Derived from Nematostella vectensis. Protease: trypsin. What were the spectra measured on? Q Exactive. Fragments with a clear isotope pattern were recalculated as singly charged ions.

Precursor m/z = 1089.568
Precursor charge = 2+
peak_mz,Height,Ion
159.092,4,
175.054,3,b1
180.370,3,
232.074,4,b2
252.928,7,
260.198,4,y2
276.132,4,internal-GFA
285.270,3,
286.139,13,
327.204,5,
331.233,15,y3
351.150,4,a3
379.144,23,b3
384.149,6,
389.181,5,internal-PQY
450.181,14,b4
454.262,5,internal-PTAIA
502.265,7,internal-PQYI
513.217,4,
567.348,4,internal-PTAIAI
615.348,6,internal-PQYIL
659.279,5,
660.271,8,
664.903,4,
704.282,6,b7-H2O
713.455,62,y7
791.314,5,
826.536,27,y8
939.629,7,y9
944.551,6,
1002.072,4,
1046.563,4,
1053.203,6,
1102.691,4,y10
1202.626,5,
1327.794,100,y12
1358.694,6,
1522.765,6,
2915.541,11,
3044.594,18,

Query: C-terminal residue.
Lysine, symbol K.

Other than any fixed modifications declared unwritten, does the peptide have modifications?
Yes, as follows: carbamylation on the N-terminus.

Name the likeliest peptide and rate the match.
[Carbamyl]-MGFAGNTEPQYILPTAIAIK, good

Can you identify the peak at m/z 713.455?
m/z 713.455: y7, the last 7 residues (PTAIAIK), charge 1+.

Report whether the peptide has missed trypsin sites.
Count: 0.